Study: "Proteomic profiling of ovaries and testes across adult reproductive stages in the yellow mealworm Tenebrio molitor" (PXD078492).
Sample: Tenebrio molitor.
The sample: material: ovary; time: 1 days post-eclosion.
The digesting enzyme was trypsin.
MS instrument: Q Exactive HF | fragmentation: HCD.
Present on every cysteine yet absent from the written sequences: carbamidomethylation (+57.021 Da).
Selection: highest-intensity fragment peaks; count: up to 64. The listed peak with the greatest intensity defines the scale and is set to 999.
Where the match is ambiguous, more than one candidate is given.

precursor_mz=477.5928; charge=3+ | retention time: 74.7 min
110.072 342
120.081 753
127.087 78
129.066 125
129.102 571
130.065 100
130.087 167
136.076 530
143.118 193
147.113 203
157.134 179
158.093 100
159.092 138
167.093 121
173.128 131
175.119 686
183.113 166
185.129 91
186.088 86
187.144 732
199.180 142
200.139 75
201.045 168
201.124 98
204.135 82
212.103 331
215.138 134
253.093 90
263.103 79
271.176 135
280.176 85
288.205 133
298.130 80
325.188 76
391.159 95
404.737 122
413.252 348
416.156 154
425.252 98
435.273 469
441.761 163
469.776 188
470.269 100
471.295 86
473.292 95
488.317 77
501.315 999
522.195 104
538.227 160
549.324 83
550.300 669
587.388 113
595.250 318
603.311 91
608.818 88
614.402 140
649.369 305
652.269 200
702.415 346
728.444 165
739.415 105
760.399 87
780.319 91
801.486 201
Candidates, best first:
1) TLYDHVDVVTIR - 99%
Molecular formula: C64H103N17O20 | Theoretical neutral mass: 1429.7565 Da | Matched intensity: 30% | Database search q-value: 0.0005 | Protein: Isocitrate dehydrogenase [NAD] subunit, mitochondrial (GEV33_013194, A0A8J6H7N2) | Species: Tenebrio molitor | Observed mass: 1429.757 Da | Residues whose order the peaks leave open: T1-L2, Y3-D4, V9-T10
What each peak is:
110.072 342 immonium H
120.081 753 ?
127.087 78 ?
129.066 125 ?
129.102 571 ?
130.065 100 ?
130.087 167 ?
136.076 530 immonium Y
143.118 193 ?
147.113 203 ?
157.134 179 ?
158.093 100 y1-NH3
159.092 138 ?
167.093 121 ?
173.128 131 ?
175.119 686 y1
183.113 166 ?
185.129 91 ?
186.088 86 ?
187.144 732 a2
199.180 142 ?
200.139 75 ?
201.045 168 ?
201.124 98 ?
204.135 82 ?
212.103 331 ?
215.138 134 b2
253.093 90 ?
263.103 79 ?
271.176 135 y2-NH3
280.176 85 ?
288.205 133 y2
298.130 80 ?
325.188 76 ?
391.159 95 ?
404.737 122 ?
413.252 348 ?
416.156 154 int YDH
425.252 98 ?
435.273 469 ?
441.761 163 ?
469.776 188 y8 2+
470.269 100 ?
471.295 86 y4-NH3
473.292 95 ?
488.317 77 y4
501.315 999 ?
522.195 104 ?
538.227 160 ?
549.324 83 ?
550.300 669 ?
587.388 113 y5
595.250 318 ?
603.311 91 ?
608.818 88 y10 2+
614.402 140 ?
649.369 305 ?
652.269 200 ?
702.415 346 y6
728.444 165 ?
739.415 105 ?
760.399 87 ?
780.319 91 ?
801.486 201 y7